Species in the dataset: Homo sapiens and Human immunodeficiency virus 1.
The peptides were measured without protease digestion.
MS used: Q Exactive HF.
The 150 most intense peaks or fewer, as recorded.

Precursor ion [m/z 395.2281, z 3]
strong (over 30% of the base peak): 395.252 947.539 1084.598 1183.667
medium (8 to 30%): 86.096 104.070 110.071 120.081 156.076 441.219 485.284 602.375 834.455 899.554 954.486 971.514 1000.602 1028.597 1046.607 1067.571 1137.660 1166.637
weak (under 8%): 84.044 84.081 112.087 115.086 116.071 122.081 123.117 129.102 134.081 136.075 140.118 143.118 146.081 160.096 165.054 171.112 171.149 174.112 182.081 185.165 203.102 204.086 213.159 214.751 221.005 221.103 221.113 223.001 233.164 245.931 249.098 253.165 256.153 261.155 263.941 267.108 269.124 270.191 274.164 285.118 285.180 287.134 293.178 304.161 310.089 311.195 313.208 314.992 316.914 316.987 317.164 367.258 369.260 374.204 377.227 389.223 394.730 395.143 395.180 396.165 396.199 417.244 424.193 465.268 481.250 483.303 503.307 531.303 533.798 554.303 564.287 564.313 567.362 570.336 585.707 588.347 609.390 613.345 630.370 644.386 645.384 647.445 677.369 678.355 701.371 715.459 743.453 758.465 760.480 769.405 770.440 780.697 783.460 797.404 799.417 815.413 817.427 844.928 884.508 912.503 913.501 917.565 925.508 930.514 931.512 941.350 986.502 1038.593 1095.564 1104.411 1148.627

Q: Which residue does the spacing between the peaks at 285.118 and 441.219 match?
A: The residue mass of arginine (R) is 156.101, which matches the gap of 156.101.

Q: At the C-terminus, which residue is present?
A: H, that is, histidine.

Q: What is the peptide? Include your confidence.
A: VIRNFLREH
Estimated probability: 99%

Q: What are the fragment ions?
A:
- 84.04: imm E-H2O
- 86.10: imm L/I
- 110.07: imm H
- 112.09: imm R-NH3
- 120.08: imm F
- 156.08: y1
- 185.17: a2
- 213.16: b2
- 221.11: y3^2
- 267.11: y2-H2O
- 270.19: int IR
- 285.12: y2
- 369.26: b3
- 389.22: precursor-H2O^3
- 424.19: y3-NH3
- 441.22: y3
- 483.30: b4
- 531.30: int IRNF
- 533.80: y8-H2O^2
- 554.30: y4
- 602.38: a5
- 613.35: b5-NH3
- 630.37: b5
- 701.37: y5
- 715.46: a6
- 743.45: b6
- 797.40: y6-H2O
- 815.41: y6
- 899.55: b7
- 954.49: y7-NH3
- 971.51: y7
- 1000.60: a8
- 1028.60: b8
- 1067.57: y8-NH3
- 1084.60: y8
- 1183.67: precursor